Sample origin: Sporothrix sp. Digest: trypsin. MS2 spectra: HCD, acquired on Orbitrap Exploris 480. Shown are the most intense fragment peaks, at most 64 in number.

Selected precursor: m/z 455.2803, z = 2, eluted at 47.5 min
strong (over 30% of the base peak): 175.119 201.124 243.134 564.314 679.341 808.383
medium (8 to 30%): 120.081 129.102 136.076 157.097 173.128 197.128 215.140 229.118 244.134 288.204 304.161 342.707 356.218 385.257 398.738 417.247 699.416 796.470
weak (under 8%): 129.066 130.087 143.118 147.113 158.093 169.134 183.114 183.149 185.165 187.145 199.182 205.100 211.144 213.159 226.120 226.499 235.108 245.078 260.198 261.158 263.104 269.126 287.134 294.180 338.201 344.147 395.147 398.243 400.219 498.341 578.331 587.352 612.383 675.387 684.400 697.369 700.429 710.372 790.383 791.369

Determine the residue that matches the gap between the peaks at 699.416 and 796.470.
The residue mass of proline (P) is 97.053, which matches the gap of 97.054.

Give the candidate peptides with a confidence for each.
  LPSNIPLR - 99%

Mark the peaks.
175.12 → y1
699.42 → y6
398.74 → y7^2
385.26 → y3
288.20 → y2
796.47 → y7
183.15 → a2
211.14 → b2
612.38 → y5
158.09 → y1-17
498.34 → y4

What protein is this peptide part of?
Ribulose bisphosphate carboxylase large chain (HGT3, A0ABP0C4B4, Sporothrix eucalyptigena), residues 20 to 27.

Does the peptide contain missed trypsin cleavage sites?
It has none.

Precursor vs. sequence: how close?
Theoretical m/z = 455.2795, thus error = +1.9 ppm.